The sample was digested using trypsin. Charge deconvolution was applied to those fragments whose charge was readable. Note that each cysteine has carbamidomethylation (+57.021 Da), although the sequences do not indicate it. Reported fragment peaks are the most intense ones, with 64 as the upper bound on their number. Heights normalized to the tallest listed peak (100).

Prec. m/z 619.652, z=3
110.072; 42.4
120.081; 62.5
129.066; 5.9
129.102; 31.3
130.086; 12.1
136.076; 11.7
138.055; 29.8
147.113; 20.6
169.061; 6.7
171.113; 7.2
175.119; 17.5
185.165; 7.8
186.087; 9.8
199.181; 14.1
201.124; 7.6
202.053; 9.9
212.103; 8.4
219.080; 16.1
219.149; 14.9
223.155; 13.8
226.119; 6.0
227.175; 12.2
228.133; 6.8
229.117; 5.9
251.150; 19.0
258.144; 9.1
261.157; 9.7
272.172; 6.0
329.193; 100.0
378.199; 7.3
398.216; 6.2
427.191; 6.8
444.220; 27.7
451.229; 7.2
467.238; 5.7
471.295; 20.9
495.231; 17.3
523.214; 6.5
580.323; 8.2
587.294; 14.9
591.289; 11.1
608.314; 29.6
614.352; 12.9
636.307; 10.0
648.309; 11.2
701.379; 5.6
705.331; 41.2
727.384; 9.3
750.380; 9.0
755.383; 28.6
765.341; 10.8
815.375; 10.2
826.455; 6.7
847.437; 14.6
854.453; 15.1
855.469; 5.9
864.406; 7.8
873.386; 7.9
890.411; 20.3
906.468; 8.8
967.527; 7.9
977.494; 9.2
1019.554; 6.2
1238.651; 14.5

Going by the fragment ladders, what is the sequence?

The precursor appears at m/z 619.652 with charge 3+; its neutral mass is 1855.934 Da.

y-ion ladder, read starting at the C-terminus, from H2O plus a proton (19.018):
y1 175.119: +156.101 = R
y2 272.172: +97.053 = P
y3 329.193: +57.021 = G
y4 444.220: +115.027 = a mass that would fit D
y5 591.289: +147.069 = F
y6 648.309: +57.020 = G
y7 705.331: +57.022 = G
y9 890.411: +185.080 = maybe A + N, or G + Q; order not shown
Last y -> MH+ (whole peptide): 966.53 = an unassigned stretch

The b series goes from the N-terminus, and its starting value is a proton (1.007):
b? 495.231: +494.224 = an unassigned stretch
b? 608.314: +113.083 = L/I
b? 755.383: +147.069 = F
b? 854.453: +99.070 = V
b? 967.527: +113.074 = L/I

Putting the steps together: [494.224 Da]LFVL[185.080 Da]GGF[115.027 Da]GPR. This is not a full sequence. I and L are not distinguished.

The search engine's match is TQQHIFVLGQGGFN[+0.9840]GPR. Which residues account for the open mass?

TQQH accounts for the 494.224 gap (calc. 494.224).
GQ accounts for the 185.080 gap (calc. 185.080).
N[+0.9840] accounts for the 115.027 gap (calc. 115.027).
The whole peptide comes to 1855.933 Da, against 1855.934 measured.

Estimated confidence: firm, 99%
Assignments: 329.19 y3, 120.08 imm(F), 110.07 imm(H), 705.33 y7, 608.31 b5, 755.38 b6, 444.22 y4, 890.41 y9, 251.15 internal HI, 175.12 y1, 495.23 b4, 854.45 b7, 223.16 internal HI-CO, 648.31 y6, 591.29 y5, 186.09 internal GQ, 727.38 a6, 212.10 b2-H2O, 580.32 a5, 873.39 y9-NH3, 967.53 b8, 378.20 b6²⁺, 171.11 internal LG, 427.19 y4-NH3, 826.46 a7, 398.22 internal HIF, 272.17 y2, 467.24 a4